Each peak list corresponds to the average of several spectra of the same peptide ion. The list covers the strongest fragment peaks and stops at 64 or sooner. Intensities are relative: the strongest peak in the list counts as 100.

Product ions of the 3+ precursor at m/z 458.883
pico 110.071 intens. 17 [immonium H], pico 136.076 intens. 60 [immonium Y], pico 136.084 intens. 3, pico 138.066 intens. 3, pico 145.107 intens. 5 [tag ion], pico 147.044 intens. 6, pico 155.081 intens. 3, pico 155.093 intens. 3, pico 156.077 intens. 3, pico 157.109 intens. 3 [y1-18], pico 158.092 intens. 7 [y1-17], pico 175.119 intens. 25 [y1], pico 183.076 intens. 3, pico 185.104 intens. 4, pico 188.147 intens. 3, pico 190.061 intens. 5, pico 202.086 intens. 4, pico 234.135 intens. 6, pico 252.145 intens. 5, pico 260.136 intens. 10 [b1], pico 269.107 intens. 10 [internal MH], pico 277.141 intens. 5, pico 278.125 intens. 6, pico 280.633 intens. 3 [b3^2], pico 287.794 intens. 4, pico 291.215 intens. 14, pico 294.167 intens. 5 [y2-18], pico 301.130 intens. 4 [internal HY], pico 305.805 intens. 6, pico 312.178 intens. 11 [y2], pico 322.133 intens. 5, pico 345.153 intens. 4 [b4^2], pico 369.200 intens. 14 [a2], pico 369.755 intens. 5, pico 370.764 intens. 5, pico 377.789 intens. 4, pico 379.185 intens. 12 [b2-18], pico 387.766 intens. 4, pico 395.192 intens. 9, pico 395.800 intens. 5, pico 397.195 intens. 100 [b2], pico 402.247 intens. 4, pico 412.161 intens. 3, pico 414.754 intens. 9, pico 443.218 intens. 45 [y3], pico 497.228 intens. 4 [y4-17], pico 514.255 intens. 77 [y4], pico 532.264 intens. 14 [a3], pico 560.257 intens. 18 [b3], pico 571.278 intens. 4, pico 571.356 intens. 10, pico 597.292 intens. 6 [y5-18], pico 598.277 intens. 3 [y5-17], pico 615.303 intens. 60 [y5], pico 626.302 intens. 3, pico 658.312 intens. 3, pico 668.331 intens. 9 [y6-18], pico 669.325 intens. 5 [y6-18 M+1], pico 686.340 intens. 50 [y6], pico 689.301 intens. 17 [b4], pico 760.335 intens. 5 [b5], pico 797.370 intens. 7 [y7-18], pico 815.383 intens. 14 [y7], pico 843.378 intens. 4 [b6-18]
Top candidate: (+144.10)-DHYEATAMHR [99%]
Elemental formula: C55[13C]3H87N18[15N]O18S; Calculated monoisotopic mass: 1373.6268 Da; Bond coverage: 9 of 9; Residues whose order the peaks leave open: none

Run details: The sample was prepared from Plasmodium falciparum. Method used for fragmentation: HCD.